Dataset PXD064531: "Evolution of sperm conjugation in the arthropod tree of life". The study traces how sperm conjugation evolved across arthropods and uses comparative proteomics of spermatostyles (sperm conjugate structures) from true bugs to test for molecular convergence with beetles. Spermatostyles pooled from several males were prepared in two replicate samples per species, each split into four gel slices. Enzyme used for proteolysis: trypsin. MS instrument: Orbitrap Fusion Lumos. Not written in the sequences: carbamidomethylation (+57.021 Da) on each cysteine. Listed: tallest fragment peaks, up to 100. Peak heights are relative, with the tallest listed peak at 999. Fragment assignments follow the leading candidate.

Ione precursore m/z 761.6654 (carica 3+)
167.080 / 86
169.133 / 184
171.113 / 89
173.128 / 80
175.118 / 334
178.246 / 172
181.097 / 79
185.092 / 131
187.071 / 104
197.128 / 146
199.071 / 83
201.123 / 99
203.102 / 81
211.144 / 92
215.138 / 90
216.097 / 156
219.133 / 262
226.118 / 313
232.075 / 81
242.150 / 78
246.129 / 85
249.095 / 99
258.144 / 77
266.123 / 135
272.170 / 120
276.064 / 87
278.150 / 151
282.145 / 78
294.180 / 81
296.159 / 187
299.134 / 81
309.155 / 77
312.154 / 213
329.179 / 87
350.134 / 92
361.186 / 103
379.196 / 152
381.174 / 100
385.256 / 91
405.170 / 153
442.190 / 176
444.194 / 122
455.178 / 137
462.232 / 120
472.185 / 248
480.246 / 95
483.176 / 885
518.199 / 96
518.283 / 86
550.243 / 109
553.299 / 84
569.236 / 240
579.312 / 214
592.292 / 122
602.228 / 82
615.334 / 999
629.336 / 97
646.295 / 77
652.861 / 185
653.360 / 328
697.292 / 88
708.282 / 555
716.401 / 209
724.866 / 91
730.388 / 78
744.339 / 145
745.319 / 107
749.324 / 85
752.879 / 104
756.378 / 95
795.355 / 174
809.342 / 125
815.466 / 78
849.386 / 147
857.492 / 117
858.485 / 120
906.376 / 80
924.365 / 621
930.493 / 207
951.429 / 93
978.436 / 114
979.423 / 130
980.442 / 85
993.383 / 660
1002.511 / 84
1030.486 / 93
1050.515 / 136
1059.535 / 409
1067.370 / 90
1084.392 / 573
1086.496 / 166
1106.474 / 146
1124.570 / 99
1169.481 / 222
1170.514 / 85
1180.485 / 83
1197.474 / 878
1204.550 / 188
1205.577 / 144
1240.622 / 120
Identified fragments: y2 at 219.133; y5 at 518.283; y6 at 615.334; y10 at 1086.496; b2 at 266.123; b4 at 483.176; b6 at 708.282; b7 at 809.342; b7^2 at 405.170; b8 at 924.365; b9 at 1084.392; b10 at 1197.474; b12^2 at 697.292; y2-18 at 201.123; b2-17 at 249.095; b9-17 at 1067.370; a4 at 455.178; a10 at 1169.481; internal PPT-18 at 278.150; internal PPT at 296.159; internal PVD at 312.154; internal PQTD at 442.190; internal PVDC at 472.185; internal PVDCP at 569.236
Ranked matches:
1) HQGCPQTDCLPVDCPPTTTV [0.99]
Calculated monoisotopic mass: 2281.9766 Da; Precursor error: -1.0 ppm; Intensity explained: 43%; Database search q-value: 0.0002